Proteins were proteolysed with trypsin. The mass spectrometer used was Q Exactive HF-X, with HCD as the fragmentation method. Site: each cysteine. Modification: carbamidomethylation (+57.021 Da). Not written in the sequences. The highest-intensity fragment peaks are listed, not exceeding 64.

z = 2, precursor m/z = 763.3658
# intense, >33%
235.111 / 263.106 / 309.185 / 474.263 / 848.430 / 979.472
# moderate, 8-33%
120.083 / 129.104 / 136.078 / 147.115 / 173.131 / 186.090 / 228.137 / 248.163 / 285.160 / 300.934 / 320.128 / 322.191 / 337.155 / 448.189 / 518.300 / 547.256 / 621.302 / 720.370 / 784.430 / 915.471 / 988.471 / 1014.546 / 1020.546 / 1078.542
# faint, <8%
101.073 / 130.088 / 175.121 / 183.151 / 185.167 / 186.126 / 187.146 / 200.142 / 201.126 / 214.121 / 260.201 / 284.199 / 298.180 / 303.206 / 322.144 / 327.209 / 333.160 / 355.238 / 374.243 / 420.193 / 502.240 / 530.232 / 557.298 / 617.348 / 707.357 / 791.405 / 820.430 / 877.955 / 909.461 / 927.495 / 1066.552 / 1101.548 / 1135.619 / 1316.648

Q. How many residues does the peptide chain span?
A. Length: 14 residues.

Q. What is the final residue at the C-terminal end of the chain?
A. Lysine, written K.

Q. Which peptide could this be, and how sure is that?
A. DFGQVMGAVM(+15.99)PETK
Probability: 99%

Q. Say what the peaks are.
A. y9 979.472, y4 474.263, a2 235.111, y8 848.430, b2 263.106, immonium F 120.083, b4 448.189, y10 1078.542, y9-CH4SO 915.471, internal GQ 186.090, b5 547.256, y1 147.115, y1-H2O 129.104, y8-CH4SO 784.430, y5 621.302, y2 248.163, b3 320.128, y10-CH4SO 1014.546, internal QV 228.137, y6 720.370, b10-CH4SO 988.471, internal GQV 285.160, immonium Q 101.073, internal FGQ 333.160, y7 791.405, b5-NH3 530.232, y1-NH3 130.088, a4 420.193, y5-CH4SO 557.298, internal QV-CO 200.142

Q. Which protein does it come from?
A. GatB/YqeY domain-containing protein (RAK27_04880, A0AAW9JQW5, Carnobacterium maltaromaticum), residues 117 to 130.

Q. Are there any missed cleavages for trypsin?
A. No missed sites.